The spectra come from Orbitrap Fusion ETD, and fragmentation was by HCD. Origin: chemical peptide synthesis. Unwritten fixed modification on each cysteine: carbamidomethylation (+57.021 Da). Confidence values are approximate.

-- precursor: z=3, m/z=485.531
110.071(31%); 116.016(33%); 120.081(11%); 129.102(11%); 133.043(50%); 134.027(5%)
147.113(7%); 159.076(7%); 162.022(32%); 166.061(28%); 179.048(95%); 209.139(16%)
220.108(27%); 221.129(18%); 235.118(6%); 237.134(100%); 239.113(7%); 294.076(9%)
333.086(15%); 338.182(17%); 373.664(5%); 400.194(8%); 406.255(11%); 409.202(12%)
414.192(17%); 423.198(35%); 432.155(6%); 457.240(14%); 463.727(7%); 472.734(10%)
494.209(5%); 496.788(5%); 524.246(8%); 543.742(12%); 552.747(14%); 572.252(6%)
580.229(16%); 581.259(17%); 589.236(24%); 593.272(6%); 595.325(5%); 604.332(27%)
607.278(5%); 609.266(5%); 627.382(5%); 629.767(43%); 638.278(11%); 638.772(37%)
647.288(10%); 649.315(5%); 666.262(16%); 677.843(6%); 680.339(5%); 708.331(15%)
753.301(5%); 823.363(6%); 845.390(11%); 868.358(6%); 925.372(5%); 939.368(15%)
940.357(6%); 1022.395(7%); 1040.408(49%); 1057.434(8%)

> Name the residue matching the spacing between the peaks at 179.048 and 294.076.
The match is aspartate (D): gap 115.028, residue mass 115.027.

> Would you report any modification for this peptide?
None.

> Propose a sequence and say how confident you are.
VHTGESPHVCGDC
Confidence in the match: very high, 99%
Other contenders: none in contention

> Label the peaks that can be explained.
- 110.071: immonium H
- 133.043: immonium C(cam)
- 159.076: internal-TG
- 179.048: y1
- 209.139: a2
- 235.118: internal-PH
- 237.134: b2
- 239.113: internal-HT
- 294.076: y2
- 333.086: y3-H2O
- 338.182: b3
- 414.192: b8-H2O(2+)
- 423.198: b8(2+)
- 432.155: internal-VCGD
- 463.727: b9-H2O(2+)
- 472.734: b9(2+)
- 524.246: b5
- 543.742: b10-H2O(2+)
- 552.747: b10(2+)
- 572.252: b11-H2O(2+)
- 581.259: b11(2+)
- 593.272: b6-H2O
- 629.767: b12-H2O(2+)
- 638.772: b12(2+)
- 666.262: internal-PHVCGD
- 680.339: a7
- 708.331: b7
- 845.390: b8